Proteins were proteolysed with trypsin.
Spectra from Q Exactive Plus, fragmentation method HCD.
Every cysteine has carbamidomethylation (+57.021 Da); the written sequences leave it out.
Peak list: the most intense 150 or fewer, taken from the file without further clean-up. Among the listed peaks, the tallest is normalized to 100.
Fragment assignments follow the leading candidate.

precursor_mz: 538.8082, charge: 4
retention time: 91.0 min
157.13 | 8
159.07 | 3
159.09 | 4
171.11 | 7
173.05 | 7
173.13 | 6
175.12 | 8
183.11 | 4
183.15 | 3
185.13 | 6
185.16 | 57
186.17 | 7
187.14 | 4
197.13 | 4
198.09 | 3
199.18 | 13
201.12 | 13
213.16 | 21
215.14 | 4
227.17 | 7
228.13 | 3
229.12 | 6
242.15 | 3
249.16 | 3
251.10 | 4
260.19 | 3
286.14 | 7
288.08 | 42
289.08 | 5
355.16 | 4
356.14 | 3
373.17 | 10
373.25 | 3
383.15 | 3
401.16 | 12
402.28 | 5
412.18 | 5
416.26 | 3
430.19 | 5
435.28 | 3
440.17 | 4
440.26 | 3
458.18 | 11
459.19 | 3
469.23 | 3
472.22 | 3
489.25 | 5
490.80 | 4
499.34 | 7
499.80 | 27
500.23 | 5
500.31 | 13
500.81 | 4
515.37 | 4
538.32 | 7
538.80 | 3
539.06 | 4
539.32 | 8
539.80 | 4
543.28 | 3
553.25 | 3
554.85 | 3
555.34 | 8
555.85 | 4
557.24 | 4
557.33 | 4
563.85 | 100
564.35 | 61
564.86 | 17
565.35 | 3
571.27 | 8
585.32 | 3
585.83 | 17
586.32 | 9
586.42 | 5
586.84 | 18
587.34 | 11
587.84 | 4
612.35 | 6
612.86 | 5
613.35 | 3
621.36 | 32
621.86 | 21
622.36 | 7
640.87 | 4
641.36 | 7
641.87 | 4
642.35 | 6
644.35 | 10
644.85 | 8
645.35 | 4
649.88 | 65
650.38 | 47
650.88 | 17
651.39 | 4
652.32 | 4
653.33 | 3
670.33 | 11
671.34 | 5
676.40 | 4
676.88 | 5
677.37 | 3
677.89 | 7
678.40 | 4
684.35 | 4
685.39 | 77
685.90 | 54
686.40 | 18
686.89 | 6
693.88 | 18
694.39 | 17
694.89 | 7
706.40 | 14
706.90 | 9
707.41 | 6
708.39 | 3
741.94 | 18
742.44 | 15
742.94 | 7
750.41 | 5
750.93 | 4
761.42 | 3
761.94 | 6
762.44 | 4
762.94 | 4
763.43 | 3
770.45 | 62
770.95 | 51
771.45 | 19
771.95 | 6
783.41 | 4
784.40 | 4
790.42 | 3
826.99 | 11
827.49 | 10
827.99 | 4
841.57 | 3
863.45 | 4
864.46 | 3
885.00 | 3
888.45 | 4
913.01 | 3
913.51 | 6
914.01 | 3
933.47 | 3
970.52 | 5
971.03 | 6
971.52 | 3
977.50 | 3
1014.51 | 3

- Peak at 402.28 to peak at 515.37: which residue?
  The gap equals 113.09 and corresponds to leucine or isoleucine (L/I), which has a residue mass of 113.08.

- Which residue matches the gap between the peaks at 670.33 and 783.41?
  Difference 113.08, in line with leucine or isoleucine (L/I) (residue mass 113.08).

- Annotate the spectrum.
  y3 +VRK	402.28
y4 +I	515.37
y9^2	499.34
y10^2 +E	563.85
y12^2 +GD	649.88
y13^2 +A	685.39
y14^2 +L	741.94
y15^2 +G	770.45
y16^2 +L	826.99
y18^2 +GD	913.01
y19^2 +D	970.52
b2 +VL	213.16
b5 +DGD	500.23
b7 +LG	670.33
b8 +L	783.41
y10-18^2	554.85
y10-17^2	555.34
y12-18^2	640.87
y12-17^2	641.36
y13-18^2	676.40
y13-17^2	676.88
y15-17^2	761.94
b7-18	652.32
a2	185.16
internal LA-28	157.13
internal LG	171.11
internal DG	173.05
internal LA	185.13
internal LD-28	201.12
internal GVA	228.13
internal LD	229.12
internal GLA	242.15
internal LDG	286.14
internal DGD	288.08
internal LDGD	401.16
a2+i	186.17
internal DGD+i	289.08
y10-17^2+i	555.85
y10^2+i	564.35
y10^2+2i	564.86
y12^2+i	650.38
y12^2+2i	650.88
b7-18+i	653.33
b7+i	671.34
y13^2+i	685.90
y13^2+2i	686.40
y13^2+3i	686.89
y14^2+i	742.44
y14^2+2i	742.94
y15-17^2+i	762.44
y15-17^2+2i	762.94
y15^2+i	770.95
y15^2+2i	771.45
y15^2+3i	771.95
y16^2+i	827.49
y16^2+2i	827.99
y18^2+i	913.51
y18^2+2i	914.01
y19^2+i	971.03
y19^2+2i	971.52

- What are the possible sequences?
  - VLDGDLGLAGDERVGVAIVRK: very strong

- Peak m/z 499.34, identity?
  Identity of m/z 499.34: y9^2 - the last 9 residues (RVGVAIVRK), charge 2+.

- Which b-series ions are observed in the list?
  b2, b5, b7 and b8.